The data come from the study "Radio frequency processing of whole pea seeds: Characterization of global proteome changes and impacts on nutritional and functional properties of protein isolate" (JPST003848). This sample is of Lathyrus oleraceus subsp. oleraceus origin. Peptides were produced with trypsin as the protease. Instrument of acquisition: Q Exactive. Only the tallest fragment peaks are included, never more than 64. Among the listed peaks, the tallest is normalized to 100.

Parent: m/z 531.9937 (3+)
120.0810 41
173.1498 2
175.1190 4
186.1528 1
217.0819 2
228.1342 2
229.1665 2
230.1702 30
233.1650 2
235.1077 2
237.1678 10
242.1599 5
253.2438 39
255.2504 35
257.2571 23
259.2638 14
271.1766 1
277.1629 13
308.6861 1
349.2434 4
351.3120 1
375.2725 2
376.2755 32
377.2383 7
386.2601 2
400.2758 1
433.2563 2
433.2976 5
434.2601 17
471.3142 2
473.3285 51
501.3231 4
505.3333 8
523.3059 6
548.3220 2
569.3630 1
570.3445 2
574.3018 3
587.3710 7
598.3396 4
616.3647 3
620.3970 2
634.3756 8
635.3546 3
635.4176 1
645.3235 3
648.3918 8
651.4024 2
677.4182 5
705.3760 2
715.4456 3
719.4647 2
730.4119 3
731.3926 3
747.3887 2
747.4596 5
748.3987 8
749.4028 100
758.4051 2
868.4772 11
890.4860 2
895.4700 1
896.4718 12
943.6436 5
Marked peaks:
a3	473.3285
F immonium	120.0810
y1	376.2755
tag ion	230.1702
b4	648.3918
b5	747.4596
y2	433.2976
b3	501.3231
y4	635.3546
a4	620.3970
a5	719.4647
y3	548.3220
b2	400.2758
Sequence: (tmt)-GLTFVVLSDGK(tmt) [very strong]
Modifications: a TMT 6/10/11-plex tag on the N-terminus and a TMT 6/10/11-plex tag on K11
Chemical formula: C68[13C]8H126N14[15N]2O20
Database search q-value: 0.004
Protein match: Alpha-glucan water dikinase 1 (KIW84_043385, A0A9D4XFA3)
Residues: 533-543
Taxon: Pisum sativum
Likely co-fragmented peptide: (tmt)-FGVTDFINPK(tmt), charge 3, m/z 532.65; its peaks: b2 434.2601, y3 587.3710, b4 634.3756, b5 749.4028, b6 896.4718